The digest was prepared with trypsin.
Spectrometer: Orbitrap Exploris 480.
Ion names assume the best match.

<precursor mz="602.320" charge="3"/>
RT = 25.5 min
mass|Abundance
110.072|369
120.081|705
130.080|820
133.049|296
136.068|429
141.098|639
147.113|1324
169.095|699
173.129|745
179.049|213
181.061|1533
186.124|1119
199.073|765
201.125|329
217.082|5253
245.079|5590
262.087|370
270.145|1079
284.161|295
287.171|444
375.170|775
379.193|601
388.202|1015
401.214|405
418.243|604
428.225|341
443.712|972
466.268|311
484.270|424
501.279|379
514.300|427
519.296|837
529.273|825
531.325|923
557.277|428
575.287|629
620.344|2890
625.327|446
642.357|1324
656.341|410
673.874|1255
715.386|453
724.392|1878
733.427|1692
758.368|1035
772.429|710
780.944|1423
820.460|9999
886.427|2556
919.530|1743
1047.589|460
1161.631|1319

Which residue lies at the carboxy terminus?
Lysine (K).

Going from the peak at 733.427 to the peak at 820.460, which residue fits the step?
The distance between the peaks is 87.033, which fits the residue mass of serine (S), 87.032.

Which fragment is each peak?
147.113 y1
519.296 y4
620.344 y5
733.427 y6
820.460 y7
919.530 y8
1047.589 y9
1161.631 y10
673.874 y11²⁺
780.944 y13²⁺
245.079 b2
758.368 b6
886.427 b7
772.429 y13-NH3²⁺
217.082 a2
173.129 internal SL-CO
201.125 internal SL
262.087 internal TC[+57.0215]
287.171 internal TK[+57.0215]
375.170 internal LTC[+57.0215]
401.214 internal TK[+57.0215]N
428.225 internal K[+57.0215]NQ
514.300 internal LTK[+57.0215]N
529.273 internal TK[+57.0215]NQ

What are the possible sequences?
DELTK[+57.0215]NQVSLTC[+57.0215]LVK (90%)

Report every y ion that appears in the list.
y1, y4, y5, y6, y7, y8, y9, y10, y11 and y13.

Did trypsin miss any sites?
No site was missed.

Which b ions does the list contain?
b2, b6 and b7.

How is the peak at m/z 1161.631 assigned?
m/z: 1161.631 | Ion: y10 | Description: the last 10 residues (NQVSLTCLVK), charge 1+